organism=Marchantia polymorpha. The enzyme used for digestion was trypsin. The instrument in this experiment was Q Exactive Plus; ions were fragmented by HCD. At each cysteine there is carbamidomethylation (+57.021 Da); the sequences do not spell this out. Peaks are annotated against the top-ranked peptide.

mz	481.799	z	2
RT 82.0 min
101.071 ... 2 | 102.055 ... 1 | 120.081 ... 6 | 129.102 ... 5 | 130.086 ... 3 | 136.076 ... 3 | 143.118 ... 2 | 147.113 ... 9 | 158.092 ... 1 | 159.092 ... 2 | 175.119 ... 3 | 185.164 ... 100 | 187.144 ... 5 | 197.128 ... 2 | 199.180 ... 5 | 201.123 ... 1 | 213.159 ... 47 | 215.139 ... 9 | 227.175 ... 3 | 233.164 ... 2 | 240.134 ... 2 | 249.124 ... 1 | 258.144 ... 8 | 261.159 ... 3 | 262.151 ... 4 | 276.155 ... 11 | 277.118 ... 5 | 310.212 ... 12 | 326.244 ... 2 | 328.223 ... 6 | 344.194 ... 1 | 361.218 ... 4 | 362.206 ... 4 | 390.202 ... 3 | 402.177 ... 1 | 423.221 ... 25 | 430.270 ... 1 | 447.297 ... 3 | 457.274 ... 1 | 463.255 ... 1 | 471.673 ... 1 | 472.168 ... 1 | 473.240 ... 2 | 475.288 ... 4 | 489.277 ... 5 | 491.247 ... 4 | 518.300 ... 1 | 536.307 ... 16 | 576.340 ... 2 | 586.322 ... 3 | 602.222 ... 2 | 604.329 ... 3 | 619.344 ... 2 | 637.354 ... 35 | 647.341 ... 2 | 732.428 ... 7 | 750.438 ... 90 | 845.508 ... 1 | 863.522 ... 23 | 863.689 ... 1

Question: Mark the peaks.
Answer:
y1 147.113
y2 276.155
y3 423.221
y4 536.307
y5 637.354
y6 750.438
y7 863.522
b2 213.159
b3 326.244
y1-H2O 129.102
y1-NH3 130.086
y2-H2O 258.144
y4-H2O 518.300
y5-H2O 619.344
y6-H2O 732.428
y7-H2O 845.508
a2 185.164
internal LT-CO 187.144
internal LT-H2O 197.128
internal LL-CO 199.180
internal LT 215.139
internal LL 227.175
internal LF-CO 233.164
internal FE-CO 249.124
internal LF 261.159
internal FE 277.118
internal LLT-H2O 310.212
internal LLT 328.223
internal TLF-H2O 344.194
internal TLF 362.206
internal LFE 390.202
internal LTLF 475.288
internal TLFE 491.247
imm E 102.055
imm F 120.081

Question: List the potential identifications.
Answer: VLLTLFEK 0.95

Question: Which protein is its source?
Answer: glutathione transferase (AXG93_2062s1050, A0A176VDY9), residues 17 to 24; number of other genes with the same peptide: 3.

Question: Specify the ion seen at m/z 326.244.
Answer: m/z 326.244: b3, the first 3 residues (VLL), charge 1+.